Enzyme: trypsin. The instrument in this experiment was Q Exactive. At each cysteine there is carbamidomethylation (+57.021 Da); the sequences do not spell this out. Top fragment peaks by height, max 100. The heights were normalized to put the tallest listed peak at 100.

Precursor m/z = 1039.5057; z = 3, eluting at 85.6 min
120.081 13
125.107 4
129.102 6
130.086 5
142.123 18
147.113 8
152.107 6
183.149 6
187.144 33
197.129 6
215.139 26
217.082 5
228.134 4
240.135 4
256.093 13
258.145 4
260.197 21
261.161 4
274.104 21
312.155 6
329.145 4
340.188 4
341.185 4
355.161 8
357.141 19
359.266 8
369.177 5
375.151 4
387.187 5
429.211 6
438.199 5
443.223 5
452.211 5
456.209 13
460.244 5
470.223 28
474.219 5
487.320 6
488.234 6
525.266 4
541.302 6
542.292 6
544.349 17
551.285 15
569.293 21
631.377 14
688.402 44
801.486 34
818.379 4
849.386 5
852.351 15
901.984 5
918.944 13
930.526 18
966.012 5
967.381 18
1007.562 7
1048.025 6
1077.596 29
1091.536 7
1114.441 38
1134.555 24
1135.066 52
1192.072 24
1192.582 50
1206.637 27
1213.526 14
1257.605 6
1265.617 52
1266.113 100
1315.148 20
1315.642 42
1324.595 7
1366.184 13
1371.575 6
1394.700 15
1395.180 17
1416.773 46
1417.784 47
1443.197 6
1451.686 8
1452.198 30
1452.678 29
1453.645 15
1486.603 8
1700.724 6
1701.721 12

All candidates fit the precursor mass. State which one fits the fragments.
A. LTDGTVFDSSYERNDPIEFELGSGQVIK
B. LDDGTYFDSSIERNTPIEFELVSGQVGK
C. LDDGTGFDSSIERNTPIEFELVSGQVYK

LTDGTVFDSSYERNDPIEFELGSGQVIK, choice A.

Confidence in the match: 0.99
What each peak is:
y22++ M+1	1266.113
y20++ M+1	1135.066
y22++	1265.617
y21++ M+1	1192.582
y13 M+1	1417.784
y13	1416.773
y7	688.402
y23++ M+1	1315.642
y8	801.486
a2	187.144
y10	1077.596
b5-H2O	470.223
y11	1206.637
b2	215.139
y20++	1134.555
y21++	1192.072
b6-H2O	569.293
y2	260.197
internal TDG	274.104
y23++	1315.148
y9	930.526
y5	544.349
b13-H2O	1453.645
y6	631.377
imm(F)	120.081
internal TDG-H2O	256.093
b15 M+1	1701.721
y1	147.113
y26++	1451.686
y3	359.266
b15	1700.724
b5	488.234
b2-H2O	197.129
y1-H2O	129.102
b3-H2O	312.155
y4	487.320
y26-NH3++	1443.197
b8	849.386
b4-H2O	369.177
y1-NH3	130.086
y17++	966.012
b4	387.187
internal TD	217.082
internal PIE	340.188
internal GTV-H2O	240.135
internal QV	228.134
internal TDGT	375.151
internal GTV	258.145